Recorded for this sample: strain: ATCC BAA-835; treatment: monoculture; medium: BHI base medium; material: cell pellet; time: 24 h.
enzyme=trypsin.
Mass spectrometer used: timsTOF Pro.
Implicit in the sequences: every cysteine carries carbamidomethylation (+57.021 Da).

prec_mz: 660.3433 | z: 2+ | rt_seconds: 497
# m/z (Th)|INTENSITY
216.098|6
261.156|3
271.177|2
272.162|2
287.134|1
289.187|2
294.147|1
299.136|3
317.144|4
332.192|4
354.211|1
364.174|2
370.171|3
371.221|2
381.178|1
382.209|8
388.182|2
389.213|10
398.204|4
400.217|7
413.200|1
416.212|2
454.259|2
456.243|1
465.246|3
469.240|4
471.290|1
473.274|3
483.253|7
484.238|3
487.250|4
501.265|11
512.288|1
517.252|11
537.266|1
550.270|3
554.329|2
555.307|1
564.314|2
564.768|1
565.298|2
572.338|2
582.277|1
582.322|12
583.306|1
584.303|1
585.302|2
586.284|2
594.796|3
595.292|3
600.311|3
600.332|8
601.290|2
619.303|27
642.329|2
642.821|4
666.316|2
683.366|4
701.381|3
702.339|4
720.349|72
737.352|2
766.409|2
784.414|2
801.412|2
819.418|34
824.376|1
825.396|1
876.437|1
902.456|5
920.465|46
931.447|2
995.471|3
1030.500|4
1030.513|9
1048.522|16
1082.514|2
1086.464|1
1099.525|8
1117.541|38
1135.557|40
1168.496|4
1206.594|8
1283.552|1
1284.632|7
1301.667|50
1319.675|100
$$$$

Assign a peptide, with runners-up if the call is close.
* LASQTVTTEGAGGK (secure)

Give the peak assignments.
216.098,internal SQ
261.156,y3
272.162,b3
287.134,internal ASQ
299.136,internal SQT-18
317.144,internal SQT
332.192,y4
382.209,b4-18
388.182,internal ASQT
389.213,y5
400.217,b4
416.212,internal SQTV
473.274,a5
483.253,b5-18
484.238,b5-17
501.265,b5
572.338,a6
582.322,b6-18
583.306,b6-17
594.796,y13-18^2
595.292,y13-17^2
600.332,b6
601.290,y7-18
619.303,y7
683.366,b7-18
701.381,b7
702.339,y8-18
720.349,y8
784.414,b8-18
801.412,y9-18
819.418,y9
902.456,y10-18
920.465,y10
1030.513,y11-18
1048.522,y11
1099.525,b12-17
1117.541,y12-18
1135.557,y12
1206.594,y13
1319.675,p